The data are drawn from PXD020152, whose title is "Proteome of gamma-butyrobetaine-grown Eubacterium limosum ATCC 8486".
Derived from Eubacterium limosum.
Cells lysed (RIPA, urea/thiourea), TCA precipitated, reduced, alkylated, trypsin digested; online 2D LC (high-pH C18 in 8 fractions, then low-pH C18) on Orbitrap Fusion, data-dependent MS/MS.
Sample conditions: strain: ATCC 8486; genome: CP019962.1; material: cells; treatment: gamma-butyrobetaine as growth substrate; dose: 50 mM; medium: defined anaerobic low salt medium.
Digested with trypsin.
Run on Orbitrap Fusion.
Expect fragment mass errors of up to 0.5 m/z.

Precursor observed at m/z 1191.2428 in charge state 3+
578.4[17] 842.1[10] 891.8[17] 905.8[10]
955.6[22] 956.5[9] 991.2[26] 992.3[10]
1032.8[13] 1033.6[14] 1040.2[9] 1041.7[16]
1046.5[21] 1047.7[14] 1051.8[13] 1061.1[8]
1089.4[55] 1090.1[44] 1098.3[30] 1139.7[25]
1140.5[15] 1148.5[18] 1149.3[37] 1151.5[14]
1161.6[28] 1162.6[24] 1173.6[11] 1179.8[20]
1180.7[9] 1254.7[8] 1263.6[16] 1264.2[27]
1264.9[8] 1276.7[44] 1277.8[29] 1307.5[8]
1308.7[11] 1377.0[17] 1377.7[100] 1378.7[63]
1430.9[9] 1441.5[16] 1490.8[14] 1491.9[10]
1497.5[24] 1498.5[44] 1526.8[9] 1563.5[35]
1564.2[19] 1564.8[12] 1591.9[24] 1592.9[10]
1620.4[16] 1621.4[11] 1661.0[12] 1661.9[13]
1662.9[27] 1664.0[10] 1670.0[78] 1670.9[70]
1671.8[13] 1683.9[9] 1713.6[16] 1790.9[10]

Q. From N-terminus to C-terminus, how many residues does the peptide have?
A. 33 amino acid residues.

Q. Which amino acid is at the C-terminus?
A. Lysine [K].

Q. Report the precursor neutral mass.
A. 3570.707 Da, from (m/z − 1.00728) × 3.

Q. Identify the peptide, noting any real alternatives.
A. VHMVDC[Carbamidomethyl]PIVEGAFAGVVQATITDDPEEIMNVSK
Certainty: near certain, 99%

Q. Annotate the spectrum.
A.
- 578.4: y5
- 842.1: b16++
- 891.8: b17++
- 955.6: b18++
- 991.2: b19++
- 1032.8: b20-H2O++
- 1033.6: b9-H2O
- 1041.7: b20++
- 1046.5: y9
- 1047.7: y9 M+1
- 1089.4: b21-H2O++
- 1098.3: b21++
- 1139.7: b22-H2O++
- 1161.6: y10
- 1254.7: b24-H2O++
- 1263.6: b24++
- 1276.7: y11
- 1277.8: y11 M+1
- 1308.7: b12
- 1377.0: b26++
- 1377.7: y12
- 1378.7: y12 M+1
- 1441.5: b27++
- 1490.8: y13
- 1491.9: y13 M+1
- 1526.8: b14
- 1563.5: b29++
- 1591.9: y14
- 1592.9: y14 M+1
- 1620.4: b30++
- 1661.0: b31-H2O++
- 1662.9: y15
- 1664.0: y15 M+1
- 1670.0: b31++
- 1713.6: b32++
- 1790.9: y16

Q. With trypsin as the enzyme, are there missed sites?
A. Missed cleavages: none.

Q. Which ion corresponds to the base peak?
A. m/z 1377.7 is y12: the last 12 residues (TDDPEEIMNVSK), charge 1+.

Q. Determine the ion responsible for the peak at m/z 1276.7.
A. The peak at m/z 1276.7 is assigned to y11, which represents the last 11 residues (DDPEEIMNVSK), charge 1+.